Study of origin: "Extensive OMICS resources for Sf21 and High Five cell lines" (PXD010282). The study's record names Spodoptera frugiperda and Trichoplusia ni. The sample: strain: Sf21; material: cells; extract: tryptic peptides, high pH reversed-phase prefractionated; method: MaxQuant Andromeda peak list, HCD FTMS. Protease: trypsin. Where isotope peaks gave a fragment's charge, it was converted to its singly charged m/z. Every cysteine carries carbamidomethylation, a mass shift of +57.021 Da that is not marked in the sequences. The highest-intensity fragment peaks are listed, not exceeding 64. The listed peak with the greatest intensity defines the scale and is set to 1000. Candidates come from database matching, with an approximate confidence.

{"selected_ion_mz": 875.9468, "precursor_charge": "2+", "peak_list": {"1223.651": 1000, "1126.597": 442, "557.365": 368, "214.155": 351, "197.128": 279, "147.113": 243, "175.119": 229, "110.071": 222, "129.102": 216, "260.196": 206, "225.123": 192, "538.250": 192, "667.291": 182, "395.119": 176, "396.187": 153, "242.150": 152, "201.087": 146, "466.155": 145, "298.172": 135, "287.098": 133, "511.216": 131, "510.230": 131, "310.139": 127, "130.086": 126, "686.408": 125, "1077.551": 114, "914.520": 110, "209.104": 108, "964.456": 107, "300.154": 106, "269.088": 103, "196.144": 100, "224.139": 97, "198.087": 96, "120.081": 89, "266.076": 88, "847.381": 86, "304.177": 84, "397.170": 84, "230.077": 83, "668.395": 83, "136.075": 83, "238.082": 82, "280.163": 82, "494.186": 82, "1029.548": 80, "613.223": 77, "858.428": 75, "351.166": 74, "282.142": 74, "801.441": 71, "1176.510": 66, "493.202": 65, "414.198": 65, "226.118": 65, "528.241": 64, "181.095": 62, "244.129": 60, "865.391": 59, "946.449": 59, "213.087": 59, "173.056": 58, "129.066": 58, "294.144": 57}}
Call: QLGDNPPDLDEPTVLK
Probability: 0.99
Next best: none close
Modified residues: none | Elemental formula: C76H123N19O28 | Monoisotopic mass: 1749.8785 Da | Precursor error: +0.3 ppm | Explained intensity: 61% | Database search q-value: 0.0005 | Measured neutral mass: 1749.879 Da
Fragment matches:
129.10	y1-H2O
130.09	y1-NH3
147.11	y1
173.06	GD internal
213.09	PD internal
214.16	a2
224.14	b2-H2O
225.12	b2-NH3
230.08	DN internal
242.15	b2
260.20	y2
282.14	b3-NH3
287.10	GDN internal
310.14	PPD internal
396.19	b4-H2O
397.17	b4-NH3
414.20	b4
510.23	b5-H2O
511.22	b5-NH3
528.24	b5
538.25	PPDLD internal
557.37	y5
667.29	PPDLDE internal
668.40	y6-H2O
686.41	y6
801.44	y7
914.52	y8
1029.55	y9
1126.60	y10
1176.51	b11-H2O
1223.65	y11